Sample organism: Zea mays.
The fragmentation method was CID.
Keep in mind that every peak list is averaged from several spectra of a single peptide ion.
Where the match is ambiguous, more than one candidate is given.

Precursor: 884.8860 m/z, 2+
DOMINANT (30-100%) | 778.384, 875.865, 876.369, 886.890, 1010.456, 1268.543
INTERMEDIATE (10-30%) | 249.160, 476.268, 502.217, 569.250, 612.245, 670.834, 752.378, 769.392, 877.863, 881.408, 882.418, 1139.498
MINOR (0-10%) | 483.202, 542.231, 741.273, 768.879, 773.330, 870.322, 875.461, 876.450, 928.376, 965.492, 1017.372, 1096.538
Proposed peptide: EELEEEEEEFEVTK
Assignment confidence: 90%
Could also be: none close
PTMs: none
Elemental formula: C75H113N15O34
Bond coverage: 6 of 13
Order taken from the database: E1-E4, E9-F10, E11-K14
Peaks accounted for:
mz,ion
476.268,y4
752.378,y6
881.408,y7
1010.456,y8
1139.498,y9
1268.543,y10
1017.372,b8
483.202,b4-H2O
612.245,b5-H2O
741.273,b6-H2O
870.322,b7-H2O
875.865,parent-H2O^2+
876.369,parent-NH3^2+